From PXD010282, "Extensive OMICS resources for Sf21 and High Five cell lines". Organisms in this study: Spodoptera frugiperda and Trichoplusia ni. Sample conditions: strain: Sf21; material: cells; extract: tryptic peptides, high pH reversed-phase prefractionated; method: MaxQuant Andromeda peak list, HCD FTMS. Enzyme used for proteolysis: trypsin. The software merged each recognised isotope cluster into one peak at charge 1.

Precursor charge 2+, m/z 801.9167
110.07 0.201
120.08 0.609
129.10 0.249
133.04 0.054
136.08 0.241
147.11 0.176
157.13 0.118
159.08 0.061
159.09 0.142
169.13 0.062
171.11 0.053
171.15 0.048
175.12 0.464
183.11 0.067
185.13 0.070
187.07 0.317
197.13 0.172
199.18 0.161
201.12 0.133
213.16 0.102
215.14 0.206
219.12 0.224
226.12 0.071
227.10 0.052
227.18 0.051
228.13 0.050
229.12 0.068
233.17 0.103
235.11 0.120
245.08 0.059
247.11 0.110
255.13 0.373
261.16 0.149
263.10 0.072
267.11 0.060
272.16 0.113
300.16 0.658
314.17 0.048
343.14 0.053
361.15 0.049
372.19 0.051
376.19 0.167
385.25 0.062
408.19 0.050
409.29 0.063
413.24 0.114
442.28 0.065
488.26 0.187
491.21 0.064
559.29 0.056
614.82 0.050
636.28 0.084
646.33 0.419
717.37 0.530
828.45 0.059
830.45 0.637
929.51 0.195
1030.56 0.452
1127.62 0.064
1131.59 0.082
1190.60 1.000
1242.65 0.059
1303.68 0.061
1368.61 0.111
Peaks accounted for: 133.04: Imm-C(cam); 157.13: internal AL-CO; 159.08: a2; 175.12: y1; 183.11: internal TV-H2O; 185.13: internal AL; 187.07: b2; 199.18: internal LI-CO; 201.12: internal TV; 213.16: internal VL; 227.18: internal LI; 272.16: a3; 300.16: b3; 343.14: internal C(+57.02)TV-H2O; 361.15: internal C(+57.02)TV; 413.24: b4; 488.26: y4; 559.29: y5; 646.33: y6; 717.37: y7; 830.45: y8; 929.51: y9; 1030.56: y10; 1190.60: y11; 1303.68: y12
Putative peptide: N(+0.98)ALIC(+57.02)TVLASAGQQR
P(correct): 0.98
Formula: C66H115N21O23S
Theoretical neutral mass: 1601.8195 Da
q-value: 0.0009
Precursor neutral mass: 1601.819 Da